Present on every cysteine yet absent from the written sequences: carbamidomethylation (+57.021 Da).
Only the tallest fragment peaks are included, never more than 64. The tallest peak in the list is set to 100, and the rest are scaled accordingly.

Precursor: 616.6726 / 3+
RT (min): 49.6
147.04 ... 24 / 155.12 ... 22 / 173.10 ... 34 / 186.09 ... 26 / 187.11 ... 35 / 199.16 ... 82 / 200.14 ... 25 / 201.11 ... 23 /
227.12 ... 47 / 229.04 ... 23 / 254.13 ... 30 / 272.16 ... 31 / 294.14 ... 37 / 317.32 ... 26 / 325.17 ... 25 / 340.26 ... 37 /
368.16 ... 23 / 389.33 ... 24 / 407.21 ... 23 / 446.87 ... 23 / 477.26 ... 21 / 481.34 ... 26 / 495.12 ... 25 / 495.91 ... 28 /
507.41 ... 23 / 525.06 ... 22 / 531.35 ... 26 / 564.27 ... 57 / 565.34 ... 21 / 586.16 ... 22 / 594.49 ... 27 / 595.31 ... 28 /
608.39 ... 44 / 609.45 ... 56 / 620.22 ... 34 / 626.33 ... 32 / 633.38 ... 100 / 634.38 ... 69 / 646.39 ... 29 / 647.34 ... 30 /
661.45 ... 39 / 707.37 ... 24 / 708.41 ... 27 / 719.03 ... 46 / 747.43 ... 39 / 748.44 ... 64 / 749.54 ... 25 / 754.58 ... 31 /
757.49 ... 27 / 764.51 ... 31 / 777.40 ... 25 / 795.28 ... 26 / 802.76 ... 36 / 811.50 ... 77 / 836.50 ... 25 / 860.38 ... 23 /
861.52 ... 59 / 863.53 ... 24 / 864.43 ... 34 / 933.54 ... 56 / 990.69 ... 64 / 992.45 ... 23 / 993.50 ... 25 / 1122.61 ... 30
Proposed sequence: IINADSEDPK[Label:13C(6)15N(2)]YIINVK[Label:13C(6)15N(2)] (confident, 99%)
Modified residues: a heavy SILAC label on K10 and a heavy SILAC label on K16 | Calculated monoisotopic mass: 1847.0011 Da | Precursor error: -2.8 ppm | Intensity explained: 26% | Protein: 26S proteasome regulatory subunit 7 (PSMC2, P35998) | Residues: 101-116 | Taxon: Homo sapiens | Neutral mass: 1846.996 Da
Identified fragments: y1 (155.12), a2 (199.16), b2 (227.12), y2 (254.13), y3 (368.16), y4 (481.34), y8++ (495.91), y5 (594.49), y11++ (661.45), y12++ (719.03), y13++ (754.58), y6 (757.49), y14++ (811.50), y8 (990.69)

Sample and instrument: The sample was prepared from Homo sapiens. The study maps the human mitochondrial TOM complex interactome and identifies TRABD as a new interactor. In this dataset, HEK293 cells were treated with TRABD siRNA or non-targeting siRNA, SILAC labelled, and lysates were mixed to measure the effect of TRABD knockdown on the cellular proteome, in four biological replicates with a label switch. Conditions of this sample: strain: HEK293 Flp-In T-REx; material: whole cell lysate; medium: SILAC DMEM high glucose with 10% dialyzed FBS; time: 72 h after siRNA transfection; silac mix: TRABD siRNA versus non-targeting siRNA. Digestion: trypsin. Mass spectrometer Orbitrap Ascend, fragmentation HCD. Fragments were measured at unit resolution, so match them within 0.5 m/z.